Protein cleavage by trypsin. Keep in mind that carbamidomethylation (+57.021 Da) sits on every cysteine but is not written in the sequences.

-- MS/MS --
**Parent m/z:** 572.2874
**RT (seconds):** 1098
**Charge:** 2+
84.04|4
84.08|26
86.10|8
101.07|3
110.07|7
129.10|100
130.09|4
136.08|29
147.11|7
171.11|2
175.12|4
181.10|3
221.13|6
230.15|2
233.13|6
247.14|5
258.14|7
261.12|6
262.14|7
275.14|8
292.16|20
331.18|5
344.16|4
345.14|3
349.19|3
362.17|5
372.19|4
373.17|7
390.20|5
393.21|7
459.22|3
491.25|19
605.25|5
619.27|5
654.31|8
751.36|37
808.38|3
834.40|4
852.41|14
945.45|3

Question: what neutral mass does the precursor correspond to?
A neutral mass of 1142.560 Da follows from (m/z − 1.00728) × 2.

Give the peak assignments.
immonium Q-NH3	84.04
immonium K-NH3	84.08
immonium Q	101.07
y(1)-H2O	129.10
y(1)-NH3	130.09
immonium Y	136.08
y(1)	147.11
KT internal	230.15
PY-CO internal	233.13
PY internal	261.12
y(2)	262.14
b(2)-NH3	275.14
b(2)	292.16
TPY-H2O internal	344.16
TPY internal	362.17
y(3)-H2O	372.19
y(3)-NH3	373.17
y(3)	390.20
b(3)	393.21
y(4)	491.25
PYTQD internal	605.25
y(5)	654.31
y(6)	751.36
y(7)-H2O	834.40
y(7)	852.41

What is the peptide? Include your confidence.
YKTPYTQDK
Conf.: secure, 99%

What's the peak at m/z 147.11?
The ion observed at m/z 147.11 is y(1). It represents the last residue (K), charge 1+.

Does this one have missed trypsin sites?
No cut occurred after K2, so the count is 1.

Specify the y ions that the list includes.
y1, y2, y3, y4, y5, y6 and y7.